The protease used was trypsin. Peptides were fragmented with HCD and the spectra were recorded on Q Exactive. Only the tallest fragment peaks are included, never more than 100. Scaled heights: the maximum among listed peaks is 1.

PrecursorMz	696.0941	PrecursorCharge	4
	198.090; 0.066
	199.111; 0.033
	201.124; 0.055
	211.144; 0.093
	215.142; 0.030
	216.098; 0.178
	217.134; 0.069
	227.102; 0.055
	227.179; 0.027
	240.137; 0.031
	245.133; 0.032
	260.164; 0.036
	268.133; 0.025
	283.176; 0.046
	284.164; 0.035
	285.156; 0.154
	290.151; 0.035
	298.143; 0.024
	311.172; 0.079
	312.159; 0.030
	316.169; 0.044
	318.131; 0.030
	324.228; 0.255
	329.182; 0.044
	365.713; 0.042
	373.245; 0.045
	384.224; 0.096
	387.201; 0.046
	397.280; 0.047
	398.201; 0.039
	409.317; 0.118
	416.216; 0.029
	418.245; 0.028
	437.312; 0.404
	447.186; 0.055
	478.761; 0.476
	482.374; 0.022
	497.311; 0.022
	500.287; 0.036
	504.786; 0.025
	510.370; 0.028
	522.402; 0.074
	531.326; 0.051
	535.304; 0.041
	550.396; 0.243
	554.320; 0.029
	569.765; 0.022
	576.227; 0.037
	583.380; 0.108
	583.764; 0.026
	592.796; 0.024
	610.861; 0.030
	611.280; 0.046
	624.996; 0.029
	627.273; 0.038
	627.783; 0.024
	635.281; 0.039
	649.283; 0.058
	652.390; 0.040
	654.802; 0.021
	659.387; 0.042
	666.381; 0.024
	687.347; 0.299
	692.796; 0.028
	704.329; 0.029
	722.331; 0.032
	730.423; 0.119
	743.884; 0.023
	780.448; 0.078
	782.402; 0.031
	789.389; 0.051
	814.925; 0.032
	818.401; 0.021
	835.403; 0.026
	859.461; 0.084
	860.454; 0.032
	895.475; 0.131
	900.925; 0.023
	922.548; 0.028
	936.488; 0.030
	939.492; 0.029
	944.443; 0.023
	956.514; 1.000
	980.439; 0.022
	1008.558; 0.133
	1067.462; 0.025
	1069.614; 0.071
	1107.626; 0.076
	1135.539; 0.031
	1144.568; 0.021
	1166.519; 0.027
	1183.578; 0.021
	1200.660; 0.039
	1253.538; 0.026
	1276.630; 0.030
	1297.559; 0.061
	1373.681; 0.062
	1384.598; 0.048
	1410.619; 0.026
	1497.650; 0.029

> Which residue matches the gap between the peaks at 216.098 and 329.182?
It works out to 113.084, which fits leucine or isoleucine (L/I) (residue mass 113.084).

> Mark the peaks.
y2 +DR 290.15 | y3 +K 418.25 | y4 +L 531.33 | y5 +Q 659.39 | y6 +A 730.42 | y6^2+ 365.71 | y7 +E 859.46 | y8 +P 956.51 | y8^2+ 478.76 | y9 +I 1069.61 | y9^2+ 535.30 | y10 +M 1200.66 | y19^2+ 1183.58 | y19^3+ 789.39 | y20^3+ +S 818.40 | b2 +NT 216.10 | b3 +L 329.18 | b4 +S 416.22 | y8-17 939.49 | b2-18 198.09 | b3-18 311.17 | b3-17 312.16 | b4-18 398.20 | PSFD internal 447.19 | PSFDE internal 576.23 | PSFDEK internal 704.33

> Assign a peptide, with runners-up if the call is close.
#1 NTLSPSFDEKFEWMIPEAQLKDR (almost certain, 99%)

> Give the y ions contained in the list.
y2, y3, y4, y5, y6, y7, y8, y9, y10, y19 and y20.

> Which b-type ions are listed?
b2, b3 and b4.

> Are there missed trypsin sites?
No cut occurred after K10 and K21, so the count is 2.

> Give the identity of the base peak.
m/z 956.514 represents y8, namely the last 8 residues (PEAQLKDR), charge 1+.